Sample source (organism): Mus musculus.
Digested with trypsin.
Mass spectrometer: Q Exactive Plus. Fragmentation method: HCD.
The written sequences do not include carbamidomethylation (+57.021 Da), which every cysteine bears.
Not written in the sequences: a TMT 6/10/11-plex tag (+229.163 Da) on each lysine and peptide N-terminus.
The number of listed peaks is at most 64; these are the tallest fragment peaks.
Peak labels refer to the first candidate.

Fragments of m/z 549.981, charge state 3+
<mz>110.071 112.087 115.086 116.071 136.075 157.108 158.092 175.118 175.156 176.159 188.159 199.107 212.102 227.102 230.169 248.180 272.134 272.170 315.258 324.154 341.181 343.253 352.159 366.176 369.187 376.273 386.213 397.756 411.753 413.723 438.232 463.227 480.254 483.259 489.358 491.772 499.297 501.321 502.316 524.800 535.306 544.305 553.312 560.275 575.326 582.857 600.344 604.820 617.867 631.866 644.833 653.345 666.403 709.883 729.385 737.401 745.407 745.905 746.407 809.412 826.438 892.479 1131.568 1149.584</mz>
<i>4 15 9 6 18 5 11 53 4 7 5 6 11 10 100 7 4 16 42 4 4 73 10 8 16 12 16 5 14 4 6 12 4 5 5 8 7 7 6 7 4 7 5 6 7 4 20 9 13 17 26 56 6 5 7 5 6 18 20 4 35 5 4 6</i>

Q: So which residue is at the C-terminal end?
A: That is arginine (R).

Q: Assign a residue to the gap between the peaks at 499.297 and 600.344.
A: A difference of 101.047 is observed; it matches threonine (T), residue mass 101.048.

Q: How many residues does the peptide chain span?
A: Residues: 12.

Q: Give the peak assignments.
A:
175.118,y1 +R
386.213,y3 +PN
499.297,y4 +L
600.344,y5 +T
729.385,y6 +E
826.438,y7 +P
413.723,y7²⁺
491.772,y8²⁺ +R
604.820,y10²⁺ +PE
653.345,y11²⁺ +P
343.253,b1 +I
666.403,b4 +PPE
411.753,b5²⁺ +R
524.800,b7²⁺ +PE
575.326,b8²⁺ +T
631.866,b9²⁺ +L
157.108,y1-H2O
158.092,y1-NH3
272.134,y2-NH3
369.187,y3-NH3
809.412,y7-NH3
483.259,y8-NH3²⁺
644.833,y11-NH3²⁺
315.258,a1
544.305,parent-NH3³⁺
199.107,int(PE-CO)
212.102,int(PN)
227.102,int(PE)
324.154,int(PPE)
480.254,int(PPER)
112.087,immonium R-NH3
230.169,cleaved tag

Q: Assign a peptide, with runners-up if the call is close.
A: IPPERPETLPNR
ID confidence: 99%
Alternative assignments: n/a

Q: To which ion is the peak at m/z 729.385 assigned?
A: Assignment for m/z 729.385: y6, i.e. the last 6 residues (ETLPNR), charge 1+.

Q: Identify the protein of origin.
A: SH3 domain-containing kinase-binding protein 1 (Sh3kbp1, Q8R550), residues 408 to 419.

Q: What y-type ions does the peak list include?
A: y1, y3, y4, y5, y6, y7, y8, y10 and y11.